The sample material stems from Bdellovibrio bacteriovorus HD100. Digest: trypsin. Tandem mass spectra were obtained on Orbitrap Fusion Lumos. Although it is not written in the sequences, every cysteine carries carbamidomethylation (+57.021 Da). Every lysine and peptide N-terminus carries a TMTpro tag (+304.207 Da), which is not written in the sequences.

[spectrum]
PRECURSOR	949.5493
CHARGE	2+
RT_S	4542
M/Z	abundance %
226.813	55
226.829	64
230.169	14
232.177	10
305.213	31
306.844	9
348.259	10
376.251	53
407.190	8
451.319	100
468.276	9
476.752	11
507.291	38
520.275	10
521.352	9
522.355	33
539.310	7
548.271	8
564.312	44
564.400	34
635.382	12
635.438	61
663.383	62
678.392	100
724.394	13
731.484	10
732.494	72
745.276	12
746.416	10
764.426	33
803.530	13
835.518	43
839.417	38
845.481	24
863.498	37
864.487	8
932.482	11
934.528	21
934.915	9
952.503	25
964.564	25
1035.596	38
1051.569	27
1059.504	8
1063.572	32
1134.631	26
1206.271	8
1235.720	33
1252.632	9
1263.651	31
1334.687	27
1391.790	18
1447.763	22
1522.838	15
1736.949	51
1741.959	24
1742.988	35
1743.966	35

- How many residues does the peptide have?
  Residue count: 13.

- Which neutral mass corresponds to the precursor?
  1897.084 Da; that is (m/z − 1.00728) times 2.

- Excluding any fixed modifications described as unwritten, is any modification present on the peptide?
  No modifications to list.

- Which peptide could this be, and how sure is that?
  AMGVTVAEAEALK
Estimated confidence: secure, 99%

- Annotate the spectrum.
  305.213 is whole tag; 348.259 is a1; 376.251 is b1; 451.319 is y1; 507.291 is b2; 564.312 is b3; 564.400 is y2; 635.382 is a4; 635.438 is y3; 663.383 is b4; 746.416 is b5-H2O; 764.426 is b5; 835.518 is y5; 845.481 is b6-H2O; 863.498 is b6; 934.528 is b7; 964.564 is y6; 1035.596 is y7; 1063.572 is b8; 1235.720 is y9; 1263.651 is b10; 1334.687 is b11; 1391.790 is y11; 1447.763 is b12; 1522.838 is y12